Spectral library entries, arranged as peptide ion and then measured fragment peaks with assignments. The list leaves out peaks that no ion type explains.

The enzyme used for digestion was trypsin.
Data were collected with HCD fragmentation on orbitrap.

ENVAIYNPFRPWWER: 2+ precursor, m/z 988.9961
102.055	104	a1
112.087	74	imm(R-NH3)
120.081	322	imm(F)
136.076	374	imm(Y)
143.117	59	int(VA-CO)
158.092	50	y1-NH3
159.092	358	imm(W)
171.113	51	int(VA)
175.119	843	y1
214.117	58	int(NV)
216.099	101	a2
226.083	205	b2-H2O
244.093	999	b2
278.113	46	int(YN)
285.156	60	int(NVA)
304.159	59	y2
315.166	53	a3
325.151	287	b3-H2O
343.162	715	b3
396.189	144	b4-H2O
397.169	84	b4-NH3
414.199	600	b4
490.243	50	y3
509.277	61	b5-H2O
527.282	147	b5
587.301	124	y8²⁺
635.821	56	y9-NH3²⁺
644.327	50	y9²⁺
756.345	74	y5-NH3
773.373	378	y5
817.921	50	y12²⁺
818.423	68	y12²⁺ iso1
924.474	50	y14²⁺
979.978	147	prec-H2O²⁺
980.487	283	prec-NH3²⁺
1059.526	51	y7-NH3
1156.570	474	y8-NH3
1173.599	101	y8
1204.607	78	b10
1270.610	265	y9-NH3
1287.635	79	y9
1433.679	397	y10-NH3
1546.762	152	y11-NH3
1617.788	169	y12-NH3
1802.864	105	b14
Est. probability: 99%

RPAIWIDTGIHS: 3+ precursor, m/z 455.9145
110.072	595	imm(H)
112.087	23	imm(R-NH3)
141.103	19	int(PA-CO)
159.077	14	int(TG)
159.092	999	imm(W)
169.098	23	int(PA)
189.088	37	int(DT-CO)
199.072	46	int(DT-H2O)
201.125	36	int(ID-CO)
217.083	27	int(DT)
225.099	211	y2-H2O
229.119	44	int(ID)
237.138	20	b2-NH3
243.110	722	y2
251.151	30	int(IH)
254.163	37	b2
256.094	109	int(DTG-H2O)
274.105	57	int(DTG)
282.183	12	int(PAI)
297.205	46	a3
307.190	16	b3-H2O
308.173	63	b3-NH3
312.686	39	b5²⁺
325.200	285	b3
356.194	41	y3
387.190	26	int(IDTG)
409.221	38	int(TGIH)
410.289	520	a4
413.217	93	y4
438.284	746	b4
496.254	79	y5-H2O
514.265	138	y5
596.370	488	a5
611.281	89	y6-H2O
624.365	594	b5
629.292	228	y6
709.456	46	a6
724.367	31	y7-H2O
737.453	12	b6
742.375	65	y7
852.473	28	b7
Est. probability: 99%

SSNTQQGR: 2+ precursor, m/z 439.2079
101.071	130	imm(Q)
112.087	54	imm(R-NH3)
147.077	999	a2
157.061	178	b2-H2O
158.093	124	y1-NH3
175.072	435	b2
175.119	311	y1
184.073	32	int(SN-H2O)
188.103	80	int(NT-CO)
198.087	68	int(NT-H2O)
202.083	142	int(SN)
212.103	57	int(TQ-H2O)
215.114	109	y2-NH3
216.098	118	int(NT)
230.114	77	int(TQ)
232.141	407	y2
257.123	45	int(QQ)
271.105	52	b3-H2O
285.118	66	int(SNT-H2O)
286.151	55	y5-H2O²⁺
289.113	47	b3
303.131	48	int(SNT)
314.146	142	int(QQG)
343.173	253	y3-NH3
343.665	158	y6-NH3²⁺
358.172	29	int(TQQ)
360.200	703	y3
372.153	55	b4-H2O
390.163	38	b4
470.248	63	y4-H2O
471.232	314	y4-NH3
488.258	666	y4
571.297	85	y5-H2O
572.280	60	y5-NH3
589.307	816	y5
685.342	134	y6-H2O
686.324	426	y6-NH3
703.352	799	y6
772.369	60	y7-H2O
773.359	157	y7-NH3
790.384	115	y7
Est. probability: 99%